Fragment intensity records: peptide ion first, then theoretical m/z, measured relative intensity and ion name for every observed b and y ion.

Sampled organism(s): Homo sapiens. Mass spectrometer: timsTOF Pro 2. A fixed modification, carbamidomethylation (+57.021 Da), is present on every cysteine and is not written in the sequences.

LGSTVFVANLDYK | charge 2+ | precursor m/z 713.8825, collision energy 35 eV
```text
1. 258.145 0.140 [b3]
2. 310.176 0.318 [y2]
3. 359.193 0.135 [b4]
4. 425.203 0.370 [y3]
5. 458.261 0.129 [b5]
6. 538.287 0.224 [y4]
7. 605.329 0.322 [b6]
8. 652.330 0.322 [y5]
9. 704.398 0.240 [b7]
10. 723.367 0.864 [y6]
11. 775.435 0.177 [b8]
12. 822.436 1.000 [y7]
13. 889.478 0.167 [b9]
14. 969.504 0.521 [y8]
15. 1002.562 0.161 [b10]
16. 1068.572 0.388 [y9]
17. 1117.589 0.087 [b11]
18. 1169.620 0.129 [y10]
19. 1256.652 0.144 [y11]
20. 1313.674 0.214 [y12]
```

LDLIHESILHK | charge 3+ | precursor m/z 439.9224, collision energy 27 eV
```text
1. 284.172 0.305 [y2]
2. 342.202 0.240 [b3]
3. 397.256 0.474 [y3]
4. 404.714 0.341 [b7(2+)]
5. 432.240 0.550 [y7(2+)]
6. 488.782 0.609 [y8(2+)]
7. 510.340 0.217 [y4]
8. 545.324 0.628 [y9(2+)]
9. 597.372 0.382 [y5]
10. 602.838 1.000 [y10(2+)]
11. 721.388 0.151 [b6]
12. 726.414 0.389 [y6]
13. 808.420 0.235 [b7]
14. 863.473 0.317 [y7]
15. 921.504 0.166 [b8]
16. 976.557 0.158 [y8]
```

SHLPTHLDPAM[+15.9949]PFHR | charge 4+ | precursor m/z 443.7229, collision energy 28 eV
```text
1. 225.098 0.396 [b2]
2. 312.178 0.373 [y2]
3. 337.174 0.519 [b6(2+)]
4. 338.182 0.312 [b3]
5. 435.235 0.458 [b4]
6. 436.216 0.455 [y7(2+)]
7. 451.230 0.373 [b8(2+)]
8. 459.246 0.744 [y3]
9. 499.756 0.464 [b9(2+)]
10. 535.275 0.568 [b10(2+)]
11. 536.283 0.676 [b5]
12. 556.299 1.000 [y4]
13. 657.319 0.283 [b12(2+)]
14. 673.342 0.335 [b6]
15. 703.334 0.615 [y5]
16. 774.372 0.257 [y6]
17. 774.393 0.210 [y13(2+)]
18. 786.426 0.338 [b7]
19. 901.453 0.341 [b8]
20. 1069.542 0.137 [b10]
```

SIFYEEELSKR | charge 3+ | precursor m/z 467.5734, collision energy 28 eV
```text
1. 316.690 1.000 [y5(2+)]
2. 390.246 0.540 [y3]
3. 445.733 0.851 [y7(2+)]
4. 503.330 0.318 [y4]
5. 527.264 0.587 [y8(2+)]
6. 600.798 0.741 [y9(2+)]
7. 632.373 0.664 [y5]
8. 761.415 0.547 [y6]
9. 890.458 0.383 [y7]
```

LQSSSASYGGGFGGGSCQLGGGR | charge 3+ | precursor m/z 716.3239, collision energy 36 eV
```text
1. 242.150 0.513 [b2]
2. 329.182 0.543 [b3]
3. 346.183 0.440 [y4]
4. 374.182 0.480 [y7(2+)]
5. 446.209 0.490 [y9(2+)]
6. 459.267 0.527 [y5]
7. 474.719 0.533 [y10(2+)]
8. 503.230 0.633 [y11(2+)]
9. 503.246 0.310 [b5]
10. 574.283 0.200 [b6]
11. 576.764 0.687 [y12(2+)]
12. 587.326 1.000 [y6]
13. 605.275 0.390 [y13(2+)]
14. 661.315 0.507 [b7]
15. 662.297 0.667 [y15(2+)]
16. 747.357 0.807 [y7]
17. 787.344 0.347 [y17(2+)]
18. 824.378 0.290 [b8]
19. 834.389 0.380 [y8]
20. 891.410 0.883 [y9]
21. 938.421 0.240 [b10]
22. 948.432 0.443 [y10]
23. 953.411 0.430 [y21(2+)]
24. 995.443 0.763 [b11]
25. 1005.453 0.397 [y11]
26. 1152.521 0.350 [y12]
27. 1209.543 0.517 [y13]
28. 1323.586 0.267 [y15]
29. 1560.638 0.103 [b17]
```

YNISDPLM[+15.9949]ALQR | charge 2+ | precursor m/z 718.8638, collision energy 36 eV
```text
1. 278.114 1.000 [b2]
2. 391.198 0.515 [b3]
3. 478.230 0.636 [b4]
4. 487.299 0.661 [y4]
5. 634.334 0.824 [y5]
6. 747.418 0.497 [y6]
7. 844.471 0.861 [y7]
8. 959.498 0.739 [y8]
9. 1046.530 0.479 [y9]
10. 1159.614 0.333 [y10]
```

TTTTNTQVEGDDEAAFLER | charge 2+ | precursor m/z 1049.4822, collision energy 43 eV
```text
1. 417.246 0.463 [y3]
2. 519.241 0.350 [b5]
3. 564.314 0.757 [y4]
4. 635.351 0.796 [y5]
5. 706.388 0.701 [y6]
6. 748.347 0.740 [b7]
7. 835.431 0.622 [y7]
8. 847.416 1.000 [b8]
9. 950.458 0.497 [y8]
10. 976.458 0.554 [b9]
11. 1065.485 0.441 [y9]
12. 1122.506 0.294 [y10]
13. 1251.549 0.322 [y11]
14. 1263.534 0.277 [b12]
15. 1350.617 0.056 [y12]
16. 1392.576 0.294 [b13]
```

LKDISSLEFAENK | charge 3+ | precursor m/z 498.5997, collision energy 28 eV
```text
1. 261.156 0.465 [y2]
2. 357.213 0.701 [b3]
3. 390.198 0.528 [y3]
4. 461.235 1.000 [y4]
5. 470.297 0.424 [b4]
6. 517.282 0.661 [b9(2+)]
7. 557.329 0.173 [b5]
8. 608.304 0.845 [y5]
9. 644.361 0.421 [b6]
10. 737.346 0.572 [y6]
11. 757.445 0.653 [b7]
12. 850.430 0.483 [y7]
13. 886.488 0.631 [b8]
14. 937.463 0.432 [y8]
```

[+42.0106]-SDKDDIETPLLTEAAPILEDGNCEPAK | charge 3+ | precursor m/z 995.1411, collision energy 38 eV
```text
1. 488.199 0.393 [b4]
2. 566.751 0.600 [y10(2+)]
3. 578.772 1.000 [b10(2+)]
4. 603.226 0.670 [b5]
5. 635.314 0.382 [b11(2+)]
6. 671.819 0.407 [y12(2+)]
7. 685.838 0.604 [b12(2+)]
8. 707.338 0.289 [y13(2+)]
9. 716.310 0.292 [b6]
10. 742.856 0.493 [y14(2+)]
11. 750.359 0.456 [b13(2+)]
12. 785.878 0.418 [b14(2+)]
13. 821.396 0.452 [b15(2+)]
14. 845.352 0.267 [b7]
15. 890.367 0.389 [y8]
16. 926.465 0.511 [b17(2+)]
17. 946.400 0.504 [b8]
18. 1019.410 0.319 [y9]
19. 1019.512 0.559 [y19(2+)]
20. 1043.453 0.300 [b9]
21. 1132.494 0.559 [y10]
22. 1134.557 0.559 [y21(2+)]
23. 1156.537 0.448 [b10]
24. 1269.621 0.541 [b11]
25. 1342.631 0.359 [y12]
26. 1370.669 0.122 [b12]
27. 1413.668 0.237 [y13]
```

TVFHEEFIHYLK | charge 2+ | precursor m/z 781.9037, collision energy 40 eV
```text
1. 348.192 1.000 [b3]
2. 820.472 0.696 [y6]
3. 949.514 0.318 [y7]
4. 1003.488 0.518 [b8]
5. 1078.557 0.343 [y8]
6. 1215.616 0.637 [y9]
```

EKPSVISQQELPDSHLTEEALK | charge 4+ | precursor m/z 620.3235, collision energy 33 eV
```text
1. 258.145 0.228 [b2]
2. 331.234 0.271 [y3]
3. 402.229 0.184 [y7(2+)]
4. 460.277 0.171 [y4]
5. 514.275 0.249 [y9(2+)]
6. 541.298 0.331 [b5]
7. 571.788 0.296 [y10(2+)]
8. 589.319 0.233 [y5]
9. 620.314 1.000 [y11(2+)]
10. 620.333 0.234 [b11(2+)]
11. 654.382 0.297 [b6]
12. 676.856 0.291 [y12(2+)]
13. 690.367 0.173 [y6]
14. 741.378 0.212 [y13(2+)]
15. 741.414 0.200 [b7]
16. 803.451 0.071 [y7]
17. 838.418 0.247 [b15(2+)]
18. 869.436 0.197 [y15(2+)]
19. 869.473 0.257 [b8]
20. 940.510 0.045 [y8]
21. 1027.542 0.147 [y9]
22. 1142.569 0.116 [y10]
23. 1239.622 0.016 [y11]
```